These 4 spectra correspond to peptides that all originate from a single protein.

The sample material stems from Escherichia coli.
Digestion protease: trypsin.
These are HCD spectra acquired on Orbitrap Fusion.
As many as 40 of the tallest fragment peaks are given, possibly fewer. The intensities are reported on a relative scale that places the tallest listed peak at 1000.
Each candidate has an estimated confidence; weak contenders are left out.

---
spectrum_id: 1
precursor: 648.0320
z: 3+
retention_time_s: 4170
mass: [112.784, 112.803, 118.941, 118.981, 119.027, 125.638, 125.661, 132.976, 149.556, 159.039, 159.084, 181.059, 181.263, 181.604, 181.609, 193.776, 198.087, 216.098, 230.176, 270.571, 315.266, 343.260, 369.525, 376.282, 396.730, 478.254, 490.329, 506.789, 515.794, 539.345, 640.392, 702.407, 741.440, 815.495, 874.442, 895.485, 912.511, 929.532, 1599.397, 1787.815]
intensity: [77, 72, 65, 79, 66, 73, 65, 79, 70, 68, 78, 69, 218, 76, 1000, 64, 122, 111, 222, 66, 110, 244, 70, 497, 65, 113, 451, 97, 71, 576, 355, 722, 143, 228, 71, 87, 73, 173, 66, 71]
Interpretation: [TMT6plex]-IFPDLNTGNTTYK[TMT6plex]
Chance of being right: 99%
Close rivals: none
Peaks accounted for:
315.266: a(1)+
343.260: b(1)+
376.282: y(1)+
490.329: b(2)+
539.345: y(2)+
640.392: y(3)+
702.407: b(4)+
741.440: y(4)+
815.495: b(5)+
895.485: y(6)-NH3+
912.511: y(6)+
929.532: b(6)+

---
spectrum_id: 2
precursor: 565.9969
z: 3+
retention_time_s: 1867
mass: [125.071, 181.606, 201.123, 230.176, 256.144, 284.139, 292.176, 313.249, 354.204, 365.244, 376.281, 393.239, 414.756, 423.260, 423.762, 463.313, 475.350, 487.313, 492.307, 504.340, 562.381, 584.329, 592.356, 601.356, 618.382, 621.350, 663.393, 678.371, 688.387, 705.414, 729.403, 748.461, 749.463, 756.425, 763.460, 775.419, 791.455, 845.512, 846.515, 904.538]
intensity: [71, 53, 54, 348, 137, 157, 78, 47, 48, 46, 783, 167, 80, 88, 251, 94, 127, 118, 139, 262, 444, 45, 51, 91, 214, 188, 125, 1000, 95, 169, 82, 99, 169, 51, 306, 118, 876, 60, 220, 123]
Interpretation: [TMT6plex]-YVEGLLSSNQK[TMT6plex]
Chance of being right: 99%
Close rivals: none
Peaks accounted for:
201.123: LS internal
365.244: a(1)+
376.281: y(1)+
393.239: b(1)+
487.313: y(2)-NH3+
492.307: b(2)+
504.340: y(2)+
601.356: y(3)-NH3+
618.382: y(3)+
621.350: b(3)+
678.371: b(4)+
688.387: y(4)-NH3+
705.414: y(4)+
763.460: a(5)+
775.419: y(5)-NH3+
791.455: b(5)+
904.538: b(6)+

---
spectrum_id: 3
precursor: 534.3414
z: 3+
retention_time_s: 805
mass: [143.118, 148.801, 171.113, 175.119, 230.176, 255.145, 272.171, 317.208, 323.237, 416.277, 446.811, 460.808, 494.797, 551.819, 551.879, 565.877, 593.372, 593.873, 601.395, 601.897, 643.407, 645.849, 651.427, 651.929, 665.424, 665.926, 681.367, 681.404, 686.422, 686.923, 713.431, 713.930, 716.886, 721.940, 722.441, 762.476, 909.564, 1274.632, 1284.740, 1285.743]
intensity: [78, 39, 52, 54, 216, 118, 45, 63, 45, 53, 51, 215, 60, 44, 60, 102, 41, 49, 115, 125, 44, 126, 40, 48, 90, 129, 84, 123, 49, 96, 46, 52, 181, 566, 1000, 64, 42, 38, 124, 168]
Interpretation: [TMT6plex]-SVFK[TMT6plex]PIAQPR
Chance of being right: 99%
Close rivals: none
Peaks accounted for:
175.119: y(1)+
255.145: y(2)-NH3+
272.171: y(2)+
317.208: b(1)+
416.277: b(2)+
460.808: b(4)++
565.877: b(6)++
593.372: y(8)++
593.873: y(8)++ isotope
601.395: b(7)++
601.897: b(7)++ isotope
665.424: b(8)++
665.926: b(8)++ isotope
681.404: y(6)+

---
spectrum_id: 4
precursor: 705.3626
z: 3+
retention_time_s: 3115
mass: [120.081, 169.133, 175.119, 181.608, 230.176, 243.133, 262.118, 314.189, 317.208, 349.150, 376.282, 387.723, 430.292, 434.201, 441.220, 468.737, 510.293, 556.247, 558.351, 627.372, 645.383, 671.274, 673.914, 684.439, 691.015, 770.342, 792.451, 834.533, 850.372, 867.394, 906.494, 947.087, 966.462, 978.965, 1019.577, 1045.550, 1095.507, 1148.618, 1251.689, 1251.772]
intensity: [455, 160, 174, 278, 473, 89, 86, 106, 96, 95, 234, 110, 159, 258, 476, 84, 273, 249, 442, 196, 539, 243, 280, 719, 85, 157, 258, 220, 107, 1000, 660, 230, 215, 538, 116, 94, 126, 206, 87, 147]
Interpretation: [TMT6plex]-SLQSFNLEVPVDDHER
Chance of being right: 99%
Close rivals: none
Peaks accounted for:
120.081: F immonium
175.119: y(1)+
243.133: LE internal
262.118: FN internal
317.208: b(1)+
349.150: SFN internal
430.292: b(2)+
434.201: y(7)++
441.220: y(3)+
556.247: y(4)+
558.351: b(3)+
627.372: b(4)-H2O+
645.383: b(4)+
671.274: y(5)+
770.342: y(6)+
792.451: b(5)+
850.372: y(7)-NH3+
867.394: y(7)+
906.494: b(6)+
966.462: y(8)+
1019.577: b(7)+
1095.507: y(9)+
1148.618: b(8)+

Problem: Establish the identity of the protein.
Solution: Phosphate acetyltransferase (pta, P0A9M8).

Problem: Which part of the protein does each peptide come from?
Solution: SVFKPIAQPR (35-44), YVEGLLSSNQK (74-84), SLQSFNLEVPVDDHER (342-357), IFPDLNTGNTTYK (653-665).

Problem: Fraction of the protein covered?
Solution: 50 of its 714 residues (7%).